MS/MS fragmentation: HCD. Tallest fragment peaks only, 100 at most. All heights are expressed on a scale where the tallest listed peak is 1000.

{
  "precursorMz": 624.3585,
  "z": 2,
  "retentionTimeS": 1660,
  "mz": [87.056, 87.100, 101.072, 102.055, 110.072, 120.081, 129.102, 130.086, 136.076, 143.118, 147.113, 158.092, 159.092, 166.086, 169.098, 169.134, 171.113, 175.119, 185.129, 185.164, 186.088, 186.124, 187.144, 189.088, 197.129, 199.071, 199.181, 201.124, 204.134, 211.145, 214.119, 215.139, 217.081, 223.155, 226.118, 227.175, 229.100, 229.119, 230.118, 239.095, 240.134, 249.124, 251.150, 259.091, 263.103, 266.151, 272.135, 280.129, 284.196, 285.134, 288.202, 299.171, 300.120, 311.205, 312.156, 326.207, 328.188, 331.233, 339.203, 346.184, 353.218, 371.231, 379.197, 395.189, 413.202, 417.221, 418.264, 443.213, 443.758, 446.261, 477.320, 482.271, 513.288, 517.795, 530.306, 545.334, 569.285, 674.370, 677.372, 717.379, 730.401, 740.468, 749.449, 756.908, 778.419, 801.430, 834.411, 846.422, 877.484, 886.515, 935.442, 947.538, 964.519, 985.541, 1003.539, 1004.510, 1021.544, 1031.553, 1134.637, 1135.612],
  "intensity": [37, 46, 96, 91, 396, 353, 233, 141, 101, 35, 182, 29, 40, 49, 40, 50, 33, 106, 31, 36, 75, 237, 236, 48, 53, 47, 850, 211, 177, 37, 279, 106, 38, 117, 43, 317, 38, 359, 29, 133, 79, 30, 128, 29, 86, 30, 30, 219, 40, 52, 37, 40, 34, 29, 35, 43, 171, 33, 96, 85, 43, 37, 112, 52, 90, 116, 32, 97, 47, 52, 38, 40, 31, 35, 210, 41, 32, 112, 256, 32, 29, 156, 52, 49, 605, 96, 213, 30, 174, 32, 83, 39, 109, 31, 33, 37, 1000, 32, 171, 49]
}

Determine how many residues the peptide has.
12 residues long.

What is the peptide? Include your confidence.
ILGSVTFLAGNR
Est. probability: 99%

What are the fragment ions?
87.056 [immonium N]; 120.081 [immonium F]; 143.118 [int LG-CO]; 158.092 [y1-NH3]; 171.113 [int LG]; 175.119 [y1]; 185.129 [int LA]; 199.181 [a2]; 201.124 [int VT]; 227.175 [b2]; 249.124 [int TF]; 272.135 [y2-NH3]; 284.196 [b3]; 346.184 [y3]; 353.218 [b4-H2O]; 371.231 [b4]; 417.221 [y4]; 513.288 [y5-NH3]; 530.306 [y5]; 677.372 [y6]; 778.419 [y7]; 877.484 [y8]; 964.519 [y9]; 1003.539 [y10-H2O]; 1004.510 [y10-NH3]; 1021.544 [y10]; 1134.637 [y11]

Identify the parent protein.
Dolichyl-diphosphooligosaccharide--protein glycosyltransferase subunit 2 (RPN2, P04844), residues 608 to 619.

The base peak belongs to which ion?
m/z 1021.544 = y10; the last 10 residues (GSVTFLAGNR), charge 1+.